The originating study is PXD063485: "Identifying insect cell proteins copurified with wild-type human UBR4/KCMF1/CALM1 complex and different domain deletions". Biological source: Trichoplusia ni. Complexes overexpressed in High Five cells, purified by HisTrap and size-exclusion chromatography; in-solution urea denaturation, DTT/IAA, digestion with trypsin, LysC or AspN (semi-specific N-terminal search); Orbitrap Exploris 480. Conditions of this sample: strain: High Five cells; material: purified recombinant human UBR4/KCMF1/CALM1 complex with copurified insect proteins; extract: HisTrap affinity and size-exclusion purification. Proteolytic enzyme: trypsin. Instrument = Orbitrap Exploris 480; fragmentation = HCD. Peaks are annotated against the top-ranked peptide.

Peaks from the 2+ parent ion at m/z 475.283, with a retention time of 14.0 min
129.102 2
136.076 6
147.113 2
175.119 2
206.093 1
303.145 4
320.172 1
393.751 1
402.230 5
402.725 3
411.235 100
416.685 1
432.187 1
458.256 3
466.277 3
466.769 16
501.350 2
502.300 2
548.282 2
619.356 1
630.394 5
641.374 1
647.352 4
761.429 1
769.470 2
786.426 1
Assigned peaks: 147.113 = y(1); 501.350 = y(4); 630.394 = y(5); 393.751 = y(6)^2+; 320.172 = b(2); 548.282 = b(4); 647.352 = b(5); 402.230 = b(6)^2+; 129.102 = y(1)-H2O; 769.470 = y(6)-NH3; 303.145 = b(2)-NH3; 432.187 = b(3)-NH3; 786.426 = b(6)-NH3; 619.356 = a(5); 466.277 = p-H2O^2+; 466.769 = p-NH3^2+; 136.076 = immonium Y
Best match: YREVVRK
Reliability: near certain, 99%
Mods: none
Calculated mass: 948.5505 Da
Backbone bonds with an ion: 6 of 6
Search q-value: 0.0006
Protein: Large ribosomal subunit protein uL13 (LOC113507777, A0A7E5X019)
Species: Trichoplusia ni
Residues whose order the peaks leave open: none